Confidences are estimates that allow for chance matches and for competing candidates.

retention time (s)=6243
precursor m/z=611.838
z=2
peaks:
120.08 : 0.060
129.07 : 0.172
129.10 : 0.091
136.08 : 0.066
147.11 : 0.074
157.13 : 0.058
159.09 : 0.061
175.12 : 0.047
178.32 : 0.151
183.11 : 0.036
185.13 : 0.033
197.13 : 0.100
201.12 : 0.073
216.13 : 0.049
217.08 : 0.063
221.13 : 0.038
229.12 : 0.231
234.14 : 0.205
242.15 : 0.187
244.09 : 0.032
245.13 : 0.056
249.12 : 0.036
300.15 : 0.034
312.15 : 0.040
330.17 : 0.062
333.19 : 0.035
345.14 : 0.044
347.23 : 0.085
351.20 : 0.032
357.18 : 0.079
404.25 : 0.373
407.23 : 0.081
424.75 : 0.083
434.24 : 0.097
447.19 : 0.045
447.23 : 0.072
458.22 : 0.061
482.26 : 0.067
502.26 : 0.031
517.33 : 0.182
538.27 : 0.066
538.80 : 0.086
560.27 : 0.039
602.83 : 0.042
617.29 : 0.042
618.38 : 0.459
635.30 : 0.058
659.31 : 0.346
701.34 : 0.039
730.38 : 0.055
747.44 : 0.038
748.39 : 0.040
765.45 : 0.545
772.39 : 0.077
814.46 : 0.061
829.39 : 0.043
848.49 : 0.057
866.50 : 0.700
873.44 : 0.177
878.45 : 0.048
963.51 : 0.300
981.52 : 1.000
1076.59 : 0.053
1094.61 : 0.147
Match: GALDTFTLGLSK - medium, 75% / GALDTFTIGLSK - very low, 25%
The sequence fits with Ile and with Leu.
Precursor neutral mass: 1221.661 Da
Peak annotations, taking the likeliest candidate: 120.08 = imm F, 129.07 = b(2), 129.10 = y(1)-H2O, 147.11 = y(1), 157.13 = int. AL-CO, 183.11 = int. LS-H2O, 185.13 = int. AL, 201.12 = int. LS, 216.13 = y(2)-H2O, 217.08 = int. DT, 221.13 = int. TF-CO, 229.12 = int. LD, 234.14 = y(2), 242.15 = b(3), 249.12 = int. TF, 300.15 = int. ALD, 312.15 = int. LDT-H2O, 330.17 = int. LDT, 347.23 = y(3), 357.18 = b(4), 404.25 = y(4), 424.75 = y(8)-H2O 2+, 458.22 = b(5), 482.26 = y(9)-H2O 2+, 517.33 = y(5), 538.80 = y(10)-H2O 2+, 602.83 = parent-H2O 2+, 618.38 = y(6), 747.44 = y(7)-H2O, 765.45 = y(7), 848.49 = y(8)-H2O, 866.50 = y(8), 963.51 = y(9)-H2O, 981.52 = y(9), 1076.59 = y(10)-H2O, 1094.61 = y(10)

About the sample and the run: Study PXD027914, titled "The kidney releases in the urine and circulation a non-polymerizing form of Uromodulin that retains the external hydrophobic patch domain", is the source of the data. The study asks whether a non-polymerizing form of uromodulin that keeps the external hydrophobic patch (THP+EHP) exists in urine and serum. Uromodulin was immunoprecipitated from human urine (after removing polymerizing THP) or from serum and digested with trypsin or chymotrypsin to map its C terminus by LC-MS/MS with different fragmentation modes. The sample: organism: Homo sapiens; method: Orbitrap Fusion Lumos, trypsin digest, EThcD. Digestion protease: trypsin. The method of fragmentation was HCD.